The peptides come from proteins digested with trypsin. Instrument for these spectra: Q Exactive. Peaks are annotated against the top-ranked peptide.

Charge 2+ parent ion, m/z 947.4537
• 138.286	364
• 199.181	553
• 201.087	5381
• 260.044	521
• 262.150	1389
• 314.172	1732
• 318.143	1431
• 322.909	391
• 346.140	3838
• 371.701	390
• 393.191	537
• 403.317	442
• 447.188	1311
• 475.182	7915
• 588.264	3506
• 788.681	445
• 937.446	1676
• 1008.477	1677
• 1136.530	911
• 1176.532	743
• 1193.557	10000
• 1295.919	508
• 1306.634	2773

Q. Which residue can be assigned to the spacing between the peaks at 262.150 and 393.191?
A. The residue mass of methionine (M) is 131.040, which matches the gap of 131.041.

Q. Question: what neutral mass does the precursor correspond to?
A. The value is 1892.893 Da, the product of (m/z − 1.00728) and 2.

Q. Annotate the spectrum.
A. y2 +SR (262.150); y3 +M (393.191); y8 (937.446); y9 +A (1008.477); y10 +Q (1136.530); y11 +G (1193.557); y12 +I (1306.634); b3 +(pyro)-QYA (346.140); b4 +E (475.182); b5 +L (588.264); y11-NH3 (1176.532); a3 (318.143); a4 (447.188); internal-AE (201.087); internal-AEL (314.172)

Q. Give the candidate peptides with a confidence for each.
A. (pyro)-QYAELIGQANSITEMSR (99%)

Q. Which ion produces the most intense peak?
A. For m/z 1193.557, the assignment is y11: the last 11 residues (GQANSITEMSR), charge 1+.

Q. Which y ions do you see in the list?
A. y2, y3, y8, y9, y10, y11 and y12.

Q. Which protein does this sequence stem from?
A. Probable flagellar assembly protein FliH (fliH, P23449), residues 63 to 79.

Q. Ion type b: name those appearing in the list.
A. b3, b4 and b5.